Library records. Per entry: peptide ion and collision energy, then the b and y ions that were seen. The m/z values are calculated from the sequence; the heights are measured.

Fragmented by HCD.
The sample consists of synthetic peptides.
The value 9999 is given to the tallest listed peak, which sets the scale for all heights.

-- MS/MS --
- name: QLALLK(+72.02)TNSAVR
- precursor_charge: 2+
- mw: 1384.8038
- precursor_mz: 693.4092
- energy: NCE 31
peak_mz      Abundance    Annotation
175.119      8051         y1
242.150      5815         b2
313.187      5576         b3
345.224      534          y3
424.235      987          y7^2
426.271      1583         b4
432.257      906          y4
480.777      874          y8^2
539.355      156          b5
546.299      2527         y5
556.819      215          b10^2
647.347      6845         y6
739.471      273          b6
840.519      146          b7
847.463      9999         y7
960.547      5947         y8
1073.631     4953         y9
1144.668     6396         y10
1257.753     105          y11

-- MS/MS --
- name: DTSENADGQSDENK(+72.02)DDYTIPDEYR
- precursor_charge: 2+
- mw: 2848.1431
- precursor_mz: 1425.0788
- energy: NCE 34
peak_mz      Abundance    Annotation
175.119      377          y1
217.082      517          b2
338.182      1302         y2
467.225      1793         y3
679.305      9999         y5
792.389      1055         y6
893.436      748          y7
1056.500     742          y8
1171.527     621          y9
1286.554     537          y10

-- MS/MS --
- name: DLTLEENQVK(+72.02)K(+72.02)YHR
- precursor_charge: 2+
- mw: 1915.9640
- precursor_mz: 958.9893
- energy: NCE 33
peak_mz      Abundance    Annotation
175.119      7875         y1
229.118      6855         b2
312.178      5790         y2
330.166      9340         b3
443.250      943          b4
475.241      5590         y3
572.293      1357         b5
608.825      718          y8^2
675.357      7148         y4
701.335      754          b6
737.868      945          y10^2
844.934      1144         y12^2
875.473      9999         y5
943.437      892          b8
974.542      6303         y6
1102.600     4160         y7
1216.643     7177         y8
1345.686     7206         y9
1474.729     7436         y10
1587.812     2295         y11
1688.860     758          y12

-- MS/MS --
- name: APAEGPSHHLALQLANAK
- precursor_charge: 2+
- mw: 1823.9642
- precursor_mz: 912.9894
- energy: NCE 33
peak_mz      Abundance    Annotation
147.113      3930         y1
169.097      5717         b2
218.150      5082         y2
240.134      2470         b3
332.193      9306         y3
369.177      4350         b4
403.230      7280         y4
426.198      849          b5
499.246      2302         b10^2
516.314      5288         y5
534.765      3244         b11^2
591.307      2484         b12^2
644.373      2912         y6
655.336      9999         b13^2
711.878      2656         b14^2
728.905      7582         y14^2
747.342      3969         b8
757.457      2583         y7
793.426      2046         y15^2
804.418      2942         b16^2
828.494      3347         y8
828.944      3012         y16^2
839.937      2510         b17^2
877.471      3147         y17^2
884.401      3093         b9
941.578      4160         y9
997.485      6625         b10
1068.522     4494         b11
1078.637     6308         y10
1181.606     5356         b12
1215.696     2459         y11
1309.665     3889         b13
1399.781     1388         y13
1422.749     3711         b14
1456.802     2641         y14
1493.786     2968         b15
1656.882     2064         y16